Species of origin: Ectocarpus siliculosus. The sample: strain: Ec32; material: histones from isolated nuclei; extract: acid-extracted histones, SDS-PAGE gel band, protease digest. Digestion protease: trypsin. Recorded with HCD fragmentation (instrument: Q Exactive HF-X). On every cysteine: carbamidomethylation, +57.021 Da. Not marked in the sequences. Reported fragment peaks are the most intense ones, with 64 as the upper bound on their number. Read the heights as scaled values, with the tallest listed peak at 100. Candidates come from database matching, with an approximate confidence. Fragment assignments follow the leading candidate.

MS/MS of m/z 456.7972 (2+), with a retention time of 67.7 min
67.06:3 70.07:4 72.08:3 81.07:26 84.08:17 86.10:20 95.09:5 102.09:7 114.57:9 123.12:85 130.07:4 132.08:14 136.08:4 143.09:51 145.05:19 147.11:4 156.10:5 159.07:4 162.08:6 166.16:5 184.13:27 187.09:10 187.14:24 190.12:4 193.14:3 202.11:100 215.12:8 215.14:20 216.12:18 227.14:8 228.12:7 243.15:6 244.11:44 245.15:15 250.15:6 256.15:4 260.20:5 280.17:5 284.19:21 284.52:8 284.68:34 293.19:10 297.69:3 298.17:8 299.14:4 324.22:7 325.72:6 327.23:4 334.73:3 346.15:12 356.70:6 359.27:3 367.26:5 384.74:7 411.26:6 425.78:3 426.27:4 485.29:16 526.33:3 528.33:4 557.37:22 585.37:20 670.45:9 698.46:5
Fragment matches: 585.37 y5 | 293.19 y5^2+ | 698.46 y6 | 215.14 b2 | 284.19 y5-H2O^2+ | 187.14 a2 | 70.07 imm P | 86.10 imm L/I
Assignment: TLLPLSIR
Match probability: 0.85
Other possibilities: something unlisted (0.15)
Mass error: -0.6 ppm
Bonds covered: 2 of 7
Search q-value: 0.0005
Species: Ectocarpus siliculosus
Measured neutral mass: 911.580 Da
Residues whose order the peaks leave open: T1-L2, P4-R8